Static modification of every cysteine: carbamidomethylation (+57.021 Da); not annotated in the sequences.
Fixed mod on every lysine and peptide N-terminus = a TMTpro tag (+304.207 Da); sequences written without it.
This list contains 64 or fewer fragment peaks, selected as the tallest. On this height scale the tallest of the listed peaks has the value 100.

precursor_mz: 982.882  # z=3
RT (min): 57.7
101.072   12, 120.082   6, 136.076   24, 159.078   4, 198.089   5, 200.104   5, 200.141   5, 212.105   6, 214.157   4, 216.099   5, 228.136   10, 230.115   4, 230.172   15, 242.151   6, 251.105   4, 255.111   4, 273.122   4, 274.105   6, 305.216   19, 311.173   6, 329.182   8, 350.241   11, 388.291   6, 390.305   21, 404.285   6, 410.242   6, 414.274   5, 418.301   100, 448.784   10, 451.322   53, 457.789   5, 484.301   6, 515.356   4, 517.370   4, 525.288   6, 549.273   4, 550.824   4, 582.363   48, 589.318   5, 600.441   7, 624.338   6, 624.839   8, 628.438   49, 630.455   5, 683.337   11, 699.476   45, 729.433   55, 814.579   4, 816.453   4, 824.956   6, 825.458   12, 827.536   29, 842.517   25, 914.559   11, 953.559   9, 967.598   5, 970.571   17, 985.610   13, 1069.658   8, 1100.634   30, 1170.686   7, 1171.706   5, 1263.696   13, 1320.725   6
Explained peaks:
y1: 451.322
y2: 582.363
y3: 729.433
y4: 842.517
y5: 970.571
y7: 1170.686
b1: 418.301
b2: 515.356
b3: 628.438
b4: 699.476
b5: 827.536
b7: 985.610
b8: 1100.634
b9: 1263.696
b10: 1320.725
y5-17: 953.559
b7-18: 967.598
a1: 390.305
a3: 600.441
internal-SA: 159.078
internal-QS-18: 198.089
internal-AQ: 200.104
internal-NL-28: 200.141
internal-QT-18: 212.105
internal-LQ-28: 214.157
internal-QS: 216.099
internal-NL: 228.136
internal-QT: 230.115
internal-LQ: 242.151
internal-GTN-18: 255.111
internal-GTN: 273.122
internal-SAD: 274.105
internal-TNL-18: 311.173
internal-TNL: 329.182
internal-PLAQ: 410.242
imm Q: 101.072
imm F: 120.082
imm Y: 136.076
tag ion: 305.216
Sequence: LPLAQSADYGTNLQTVQLFMK (99%)
Chemical formula: C121[13C]14H218N28[15N]4O38S | Theoretical neutral mass: 2945.6182 Da | Share of listed intensity explained: 80% | Cleavages seen: 15 of 20 | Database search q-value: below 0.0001 | From protein: Spectrin beta chain, erythrocytic (Sptb, P15508) | Taxon: Mus musculus | Neutral mass: 2945.624 Da

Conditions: The analysed material came from Mus musculus. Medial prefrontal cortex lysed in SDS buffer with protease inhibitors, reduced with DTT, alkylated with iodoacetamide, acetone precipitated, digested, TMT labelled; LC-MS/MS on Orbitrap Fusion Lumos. Experimental condition: material: medial prefrontal cortex. Proteins were digested with trypsin. Source instrument: Orbitrap Fusion Lumos.